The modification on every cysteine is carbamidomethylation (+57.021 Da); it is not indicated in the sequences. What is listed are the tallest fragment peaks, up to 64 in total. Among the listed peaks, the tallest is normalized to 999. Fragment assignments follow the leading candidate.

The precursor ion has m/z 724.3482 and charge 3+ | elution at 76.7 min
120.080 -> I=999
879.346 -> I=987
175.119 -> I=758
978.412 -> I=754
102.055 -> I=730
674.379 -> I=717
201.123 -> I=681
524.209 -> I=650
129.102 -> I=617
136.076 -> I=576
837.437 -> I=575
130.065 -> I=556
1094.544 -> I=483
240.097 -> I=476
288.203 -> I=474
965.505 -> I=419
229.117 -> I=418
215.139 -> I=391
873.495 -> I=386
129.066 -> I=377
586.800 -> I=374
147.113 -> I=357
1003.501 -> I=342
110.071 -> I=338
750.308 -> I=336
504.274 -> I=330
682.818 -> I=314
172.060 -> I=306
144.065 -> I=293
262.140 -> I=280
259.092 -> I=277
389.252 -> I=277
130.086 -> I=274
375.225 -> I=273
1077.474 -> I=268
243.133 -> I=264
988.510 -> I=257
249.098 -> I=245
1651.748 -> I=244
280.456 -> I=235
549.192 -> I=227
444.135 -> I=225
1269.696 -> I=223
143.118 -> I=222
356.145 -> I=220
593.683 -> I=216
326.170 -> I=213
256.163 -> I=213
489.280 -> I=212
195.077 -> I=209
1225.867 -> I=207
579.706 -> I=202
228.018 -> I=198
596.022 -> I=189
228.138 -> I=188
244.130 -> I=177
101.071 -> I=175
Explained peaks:
y1: 175.119
y2: 288.203
y3: 389.252
y4: 504.274
y6: 674.379
y7: 837.437
y8: 965.505
y9: 1094.544
b5: 524.209
b7: 750.308
b8: 879.346
b9: 978.412
b10: 1077.474
y4-NH3²⁺: 244.130
int(PEE): 356.145
imm. Q: 101.071
imm. E: 102.055
imm. H: 110.071
imm. Y: 136.076
Ranked matches:
- HN(+0.98)GVDPEEVVEQYGIDTIR, probability 95%
PTMs: deamidation on N2
Share of listed intensity explained: 43%
Bond coverage: 12 of 18
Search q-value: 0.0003
From protein: Leucine--tRNA ligase, mitochondrial (LARS2, Q15031)
Location: 645-663
Protein's organism: Homo sapiens
Precursor neutral mass: 2170.023 Da
Residues whose order the peaks leave open: H1-D5, P6-E7, G14-I15

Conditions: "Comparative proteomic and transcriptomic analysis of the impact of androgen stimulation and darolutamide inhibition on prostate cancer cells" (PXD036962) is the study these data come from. Sample organism: Homo sapiens. The peptides result from digestion with trypsin. Which instrument and fragmentation? Q Exactive Plus and HCD.